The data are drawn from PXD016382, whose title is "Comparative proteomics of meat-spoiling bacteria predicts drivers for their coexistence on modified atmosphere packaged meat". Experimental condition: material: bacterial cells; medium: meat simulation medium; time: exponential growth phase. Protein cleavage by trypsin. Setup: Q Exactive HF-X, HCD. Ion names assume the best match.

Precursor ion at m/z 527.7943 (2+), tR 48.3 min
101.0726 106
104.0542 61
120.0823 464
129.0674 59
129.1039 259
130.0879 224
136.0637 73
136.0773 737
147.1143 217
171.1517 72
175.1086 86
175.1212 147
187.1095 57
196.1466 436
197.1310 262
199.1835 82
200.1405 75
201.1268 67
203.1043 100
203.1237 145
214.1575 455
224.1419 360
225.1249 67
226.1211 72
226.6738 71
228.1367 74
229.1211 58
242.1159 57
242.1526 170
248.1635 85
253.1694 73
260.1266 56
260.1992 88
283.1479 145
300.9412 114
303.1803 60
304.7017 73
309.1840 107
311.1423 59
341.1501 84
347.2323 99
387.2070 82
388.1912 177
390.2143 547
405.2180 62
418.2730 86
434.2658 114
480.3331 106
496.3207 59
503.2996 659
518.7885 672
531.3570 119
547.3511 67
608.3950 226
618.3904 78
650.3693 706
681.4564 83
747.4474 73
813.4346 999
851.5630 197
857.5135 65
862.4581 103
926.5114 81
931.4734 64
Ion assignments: {"101.0726": "a1", "120.0823": "imm. F", "136.0773": "imm. Y", "175.1212": "y1", "201.1268": "internal-LS", "214.1575": "a2", "224.1419": "b2-H2O", "225.1249": "b2-NH3", "242.1526": "b2", "283.1479": "internal-YF-CO", "303.1803": "y2", "311.1423": "internal-YF", "387.2070": "b3-H2O", "388.1912": "b3-NH3", "390.2143": "y3", "405.2180": "b3", "503.2996": "y4", "518.7885": "parent-H2O++", "650.3693": "y5", "813.4346": "y6", "862.4581": "b7-H2O", "926.5114": "y7"}
Sequence: QLYFLSQR (almost certain, 99%)
PTMs: none | Order not fixed by the main ion series: none
Looks chimeric with: LRPLQIDEAISVTK [z=3] - y1 147.1143, y2 248.1635, y3 347.2323, y4 434.2658, b4 480.3331, y5 547.3511, b5 608.3950, y6 618.3904